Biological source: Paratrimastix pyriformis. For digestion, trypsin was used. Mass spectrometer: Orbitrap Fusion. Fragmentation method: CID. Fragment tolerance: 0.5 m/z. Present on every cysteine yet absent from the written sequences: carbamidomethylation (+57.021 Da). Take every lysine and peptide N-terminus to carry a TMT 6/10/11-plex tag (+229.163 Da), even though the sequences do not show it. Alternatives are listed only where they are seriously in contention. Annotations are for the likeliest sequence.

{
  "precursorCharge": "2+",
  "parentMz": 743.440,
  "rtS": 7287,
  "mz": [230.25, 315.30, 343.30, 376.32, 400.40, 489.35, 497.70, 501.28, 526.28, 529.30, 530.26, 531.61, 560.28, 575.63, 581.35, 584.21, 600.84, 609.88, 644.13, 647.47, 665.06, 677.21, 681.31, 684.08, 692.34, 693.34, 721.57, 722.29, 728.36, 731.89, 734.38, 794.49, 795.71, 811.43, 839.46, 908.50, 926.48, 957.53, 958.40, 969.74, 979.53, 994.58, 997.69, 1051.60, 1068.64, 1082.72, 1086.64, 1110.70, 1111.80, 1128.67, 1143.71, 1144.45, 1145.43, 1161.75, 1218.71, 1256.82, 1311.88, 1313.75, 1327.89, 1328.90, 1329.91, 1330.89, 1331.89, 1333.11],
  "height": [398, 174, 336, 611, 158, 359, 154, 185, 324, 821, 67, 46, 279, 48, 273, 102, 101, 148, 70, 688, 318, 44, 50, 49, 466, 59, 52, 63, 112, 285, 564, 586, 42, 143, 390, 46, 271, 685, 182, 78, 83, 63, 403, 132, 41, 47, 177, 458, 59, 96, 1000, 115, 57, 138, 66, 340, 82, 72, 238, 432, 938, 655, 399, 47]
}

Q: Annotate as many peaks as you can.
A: 376.32 = y1; 489.35 = y2; 560.28 = y3; 647.47 = y4; 794.49 = y5; 957.53 = y6; 1086.64 = y7; 1143.71 = y8; 343.30 = b1; 400.40 = b2; 529.30 = b3; 692.34 = b4; 839.46 = b5; 926.48 = b6; 1110.70 = b8; 1068.64 = y7-H2O; 908.50 = b6-H2O; 979.53 = b7-H2O; 315.30 = a1; 501.28 = a3; 811.43 = a5; 734.38 = parent-H2O(2+); 530.26 = b3 iso1; 693.34 = b4 iso1; 958.40 = y6 iso1; 1111.80 = b8 iso1

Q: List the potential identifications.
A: IGEYFSALK
Match probability: 0.99

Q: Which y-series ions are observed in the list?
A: y1, y2, y3, y4, y5, y6, y7 and y8.

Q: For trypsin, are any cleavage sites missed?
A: None.

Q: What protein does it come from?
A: Uncharacterized protein (PAPYR_4716, A0ABQ8UPZ4), residues 137 to 145.

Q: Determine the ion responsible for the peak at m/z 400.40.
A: m/z 400.40, ion b2, the first 2 residues (IG), charge 1+.